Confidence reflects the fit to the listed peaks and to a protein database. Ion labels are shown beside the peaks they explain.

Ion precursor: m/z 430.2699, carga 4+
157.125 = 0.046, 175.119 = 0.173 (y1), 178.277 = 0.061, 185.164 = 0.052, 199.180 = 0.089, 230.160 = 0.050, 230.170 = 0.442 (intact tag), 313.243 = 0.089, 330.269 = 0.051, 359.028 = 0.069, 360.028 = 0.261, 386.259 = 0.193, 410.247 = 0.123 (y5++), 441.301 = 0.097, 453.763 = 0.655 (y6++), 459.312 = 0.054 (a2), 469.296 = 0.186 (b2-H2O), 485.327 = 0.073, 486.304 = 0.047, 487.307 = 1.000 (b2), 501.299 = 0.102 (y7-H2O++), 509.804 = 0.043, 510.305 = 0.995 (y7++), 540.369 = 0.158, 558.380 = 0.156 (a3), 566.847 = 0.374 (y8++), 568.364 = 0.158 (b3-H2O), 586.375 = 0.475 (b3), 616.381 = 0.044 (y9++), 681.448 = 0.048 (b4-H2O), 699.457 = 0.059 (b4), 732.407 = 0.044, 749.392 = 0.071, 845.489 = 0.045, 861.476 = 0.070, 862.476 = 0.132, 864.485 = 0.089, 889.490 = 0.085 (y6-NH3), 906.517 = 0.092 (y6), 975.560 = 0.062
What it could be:
1. EK(+229.16)VLLSSAK(+229.16)ER (0.99)
Mods: a TMT 6/10/11-plex tag on K2 and a TMT 6/10/11-plex tag on K9
Share of listed intensity explained: 73%
Cleavages seen: 6 of 10
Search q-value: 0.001
Source protein: Albumin (ALB, P49822)
Residues: 211-221
Residues the ladder does not order: E1-K2, S7-E10

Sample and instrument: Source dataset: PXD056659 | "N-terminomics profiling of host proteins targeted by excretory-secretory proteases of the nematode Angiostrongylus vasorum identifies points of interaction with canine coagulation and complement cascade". The study covers Canis lupus familiaris and Angiostrongylus vasorum. Experimental condition: material: serum; health: healthy; tmt channels: Angiostrongylus vasorum ESP-treated and PBS control, 5 dogs each; extract: post-polymer N-terminal peptides (TAILS). Proteins were subjected to digestion with trypsin. Fragmentation: HCD; instrument: Orbitrap Fusion Lumos.